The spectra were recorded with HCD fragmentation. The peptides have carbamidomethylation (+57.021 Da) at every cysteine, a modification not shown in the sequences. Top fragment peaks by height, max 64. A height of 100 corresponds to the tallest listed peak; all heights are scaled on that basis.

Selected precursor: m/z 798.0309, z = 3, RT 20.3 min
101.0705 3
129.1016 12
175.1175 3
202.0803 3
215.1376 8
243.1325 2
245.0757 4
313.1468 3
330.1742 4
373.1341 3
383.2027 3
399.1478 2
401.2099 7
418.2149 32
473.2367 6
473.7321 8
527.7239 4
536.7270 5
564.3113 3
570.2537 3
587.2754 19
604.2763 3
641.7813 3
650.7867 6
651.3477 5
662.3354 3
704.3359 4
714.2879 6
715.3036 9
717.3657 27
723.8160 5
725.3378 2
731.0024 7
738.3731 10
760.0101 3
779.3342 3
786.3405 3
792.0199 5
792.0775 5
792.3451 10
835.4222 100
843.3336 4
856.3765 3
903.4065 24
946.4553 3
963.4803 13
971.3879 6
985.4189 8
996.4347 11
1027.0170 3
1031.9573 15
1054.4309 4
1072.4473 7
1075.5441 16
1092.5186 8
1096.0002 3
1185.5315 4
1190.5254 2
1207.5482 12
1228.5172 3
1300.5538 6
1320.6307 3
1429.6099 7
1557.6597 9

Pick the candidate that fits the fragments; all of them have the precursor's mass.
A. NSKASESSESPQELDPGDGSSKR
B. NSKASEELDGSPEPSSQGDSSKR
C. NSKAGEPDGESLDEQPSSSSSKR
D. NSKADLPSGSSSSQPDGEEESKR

Option C.

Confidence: 0.99
Explained peaks:
101.0705,imm Q
175.1175,y1
202.0803,b2
245.0757,internal DE
313.1468,b3-NH3
330.1742,b3
373.1341,internal DEQ
383.2027,b4-H2O
399.1478,internal GEPD
401.2099,b4
418.2149,y8^2
473.2367,y9-H2O^2
473.7321,y9-NH3^2
527.7239,b11-H2O^2
536.7270,b11^2
564.3113,y5
570.2537,b6-NH3
587.2754,b6
604.2763,y11^2
641.7813,b13-H2O^2
650.7867,b13^2
651.3477,y6
704.3359,y13^2
715.3036,b14^2
731.0024,y21^3
738.3731,y7
760.0101,y22^3
779.3342,b15^2
792.0199,precursor-H2O^3
792.3451,precursor-NH3^3
835.4222,y8
856.3765,b9
903.4065,y17^2
946.4553,y9-NH3
963.4803,y9
985.4189,b10
996.4347,y19^2
1031.9573,y20^2
1054.4309,b11-H2O
1072.4473,b11
1092.5186,y10
1096.0002,y21^2
1185.5315,b12
1190.5254,y11-NH3
1207.5482,y11
1300.5538,b13
1320.6307,y12
1429.6099,b14
1557.6597,b15